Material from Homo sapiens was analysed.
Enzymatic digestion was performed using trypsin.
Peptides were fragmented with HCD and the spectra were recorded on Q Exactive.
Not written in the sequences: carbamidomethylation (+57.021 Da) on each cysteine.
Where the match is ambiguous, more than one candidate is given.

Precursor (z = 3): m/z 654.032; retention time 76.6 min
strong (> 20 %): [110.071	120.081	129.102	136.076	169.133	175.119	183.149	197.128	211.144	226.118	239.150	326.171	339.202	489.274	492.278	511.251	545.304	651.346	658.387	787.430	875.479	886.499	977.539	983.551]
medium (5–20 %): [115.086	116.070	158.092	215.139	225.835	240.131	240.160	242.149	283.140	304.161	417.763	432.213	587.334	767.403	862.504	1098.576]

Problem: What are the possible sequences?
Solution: PIQKPQGLDPVEILQER (0.99)

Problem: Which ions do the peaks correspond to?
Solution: y1-17 at 158.092, internal PV-28 at 169.133, y1 at 175.119, a2 at 183.149, internal PV at 197.128, b2 at 211.144, internal PQ at 226.118, internal IQ at 242.149, internal PQG at 283.140, y2 at 304.161, internal LDP at 326.171, b3 at 339.202, b9^2 at 489.274, y8^2 at 492.278, internal PQGLD at 511.251, y4 at 545.304, b11^2 at 587.334, y5 at 658.387, y6 at 787.430, y15^2 at 875.479, y7 at 886.499, b9 at 977.539, y8 at 983.551, y9 at 1098.576

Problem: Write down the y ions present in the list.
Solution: y1, y2, y4, y5, y6, y7, y8, y9 and y15.

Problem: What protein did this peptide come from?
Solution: SWI/SNF-related matrix-associated actin-dependent regulator of chromatin subfamily A member 2 (SMARCA2, P51531), residues 330 to 346.

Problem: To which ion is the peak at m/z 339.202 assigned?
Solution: Peak at m/z 339.202, assigned b3: the first 3 residues (PIQ), charge 1+.

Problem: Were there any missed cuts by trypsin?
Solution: There are none.